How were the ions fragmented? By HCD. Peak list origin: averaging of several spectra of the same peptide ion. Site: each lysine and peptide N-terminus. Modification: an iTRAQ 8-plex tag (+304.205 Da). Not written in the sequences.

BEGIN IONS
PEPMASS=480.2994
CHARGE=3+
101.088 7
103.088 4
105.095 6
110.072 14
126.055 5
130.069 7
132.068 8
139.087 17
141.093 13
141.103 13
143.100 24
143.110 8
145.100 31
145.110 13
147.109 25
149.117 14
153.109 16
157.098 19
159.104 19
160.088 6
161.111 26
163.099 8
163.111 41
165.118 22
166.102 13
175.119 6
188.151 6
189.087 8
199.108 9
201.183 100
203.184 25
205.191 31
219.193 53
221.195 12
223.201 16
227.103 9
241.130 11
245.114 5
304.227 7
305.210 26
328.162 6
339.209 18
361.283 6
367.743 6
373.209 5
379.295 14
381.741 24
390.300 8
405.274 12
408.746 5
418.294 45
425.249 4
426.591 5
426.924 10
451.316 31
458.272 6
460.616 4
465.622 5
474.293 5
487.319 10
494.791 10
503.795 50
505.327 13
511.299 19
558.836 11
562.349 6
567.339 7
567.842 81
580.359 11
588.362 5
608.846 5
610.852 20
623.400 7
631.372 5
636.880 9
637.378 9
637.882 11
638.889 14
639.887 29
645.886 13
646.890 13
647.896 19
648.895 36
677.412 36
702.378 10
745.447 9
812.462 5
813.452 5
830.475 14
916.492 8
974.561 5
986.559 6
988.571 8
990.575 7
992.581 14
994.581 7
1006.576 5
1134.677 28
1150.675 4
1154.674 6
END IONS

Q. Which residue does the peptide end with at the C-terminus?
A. Lysine (K).

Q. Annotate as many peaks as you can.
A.
m/z 451.316: y1
m/z 580.359: y2
m/z 677.412: y3
m/z 339.209: y3²⁺
m/z 511.299: y6²⁺
m/z 418.294: b1
m/z 505.327: b2
m/z 381.741: b4²⁺
m/z 988.571: b6
m/z 494.791: b6²⁺
m/z 562.349: y2-H2O
m/z 408.746: y4-NH3²⁺
m/z 487.319: b2-H2O
m/z 588.362: b3-H2O
m/z 745.447: b4-NH3
m/z 390.300: a1
m/z 474.293: precursor-H2O³⁺
m/z 305.210: tag ion

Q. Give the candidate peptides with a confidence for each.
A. LSTRPEK (confidence 99%)

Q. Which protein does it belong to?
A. Threonine--tRNA ligase (thrS, P0A8M3), residues 420 to 426.

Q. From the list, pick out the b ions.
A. b1, b2, b4 and b6.